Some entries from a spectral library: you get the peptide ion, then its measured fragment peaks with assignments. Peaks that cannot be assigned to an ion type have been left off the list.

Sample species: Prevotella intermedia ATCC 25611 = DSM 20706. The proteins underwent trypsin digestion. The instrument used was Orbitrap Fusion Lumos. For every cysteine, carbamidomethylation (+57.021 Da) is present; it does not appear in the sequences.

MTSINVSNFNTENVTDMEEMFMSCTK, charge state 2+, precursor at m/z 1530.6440
[173.128,163] <int. SI-CO>
[186.124,176] <int. NV-CO>
[201.123,81] <int. SI>
[214.119,254] <int. NV>
[215.085,103] <b2-H2O>
[228.134,141] <int. IN>
[233.096,209] <b2>
[248.161,190] <y2>
[283.140,104] <int. NVS-H2O>
[297.156,96] <int. SIN-H2O>
[301.151,97] <int. NVS>
[302.117,625] <b3-H2O>
[315.167,342] <int. SIN>
[320.128,160] <b3>
[349.151,90] <int. SNF>
[408.192,471] <y3>
[414.235,139] <int. SINV>
[415.200,209] <b4-H2O>
[416.214,150] <int. TSIN>
[477.212,74] <y4-H2O>
[495.224,999] <y4>
[529.245,118] <b5-H2O>
[530.230,133] <b5-NH3>
[547.255,224] <b5>
[626.264,811] <y5>
[628.314,165] <b6-H2O>
[629.302,92] <b6-NH3>
[646.324,263] <b6>
[715.345,82] <b7-H2O>
[773.333,892] <y6>
[904.374,632] <y7>
[977.445,101] <b9-NH3>
[994.465,125] <b9>
[1015.400,96] <y8-H2O>
[1033.416,475] <y8>
[1162.458,357] <y9>
[1293.499,443] <y10>
[1408.525,318] <y11>
[1509.573,653] <y12>
[1608.639,152] <y13>
[1722.685,212] <y14>
[1851.727,94] <y15>
[1852.731,136] <y15 M+1>
[1952.774,83] <y16>
[1953.776,127] <y16 M+1>
Certainty: secure

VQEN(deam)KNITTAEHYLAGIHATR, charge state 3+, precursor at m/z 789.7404
[110.071,572] <imm H>
[136.076,251] <imm Y>
[175.119,200] <y1>
[200.140,151] <a2>
[211.108,170] <b2-NH3>
[228.134,465] <b2>
[347.205,158] <y3>
[357.177,96] <b3>
[467.237,77] <y4-NH3>
[484.263,221] <y4>
[501.277,75] <y9++>
[569.811,196] <y10++>
[597.351,108] <y5>
[634.335,74] <y11++>
[654.369,443] <y6>
[683.834,265] <b12++>
[714.342,109] <b6>
[720.374,107] <y13++>
[725.406,999] <y7>
[756.718,99] <y20+++>
[765.369,194] <b13++>
[770.898,235] <y14++>
[821.907,80] <b14++>
[822.405,88] <b14++ M+1>
[838.490,948] <y8>
[884.461,325] <y16++>
[948.507,239] <y17++>
[1001.553,800] <y9>
[1006.021,252] <y18++>
[1061.540,171] <y19-H2O++>
[1070.544,299] <y19++>
[1126.064,88] <y20-NH3++>
[1138.610,231] <y10>
[1229.600,251] <b11>
[1267.664,80] <y11>
[1338.695,176] <y12>
[1439.736,139] <y13>
[1540.789,130] <y14>
Certainty: secure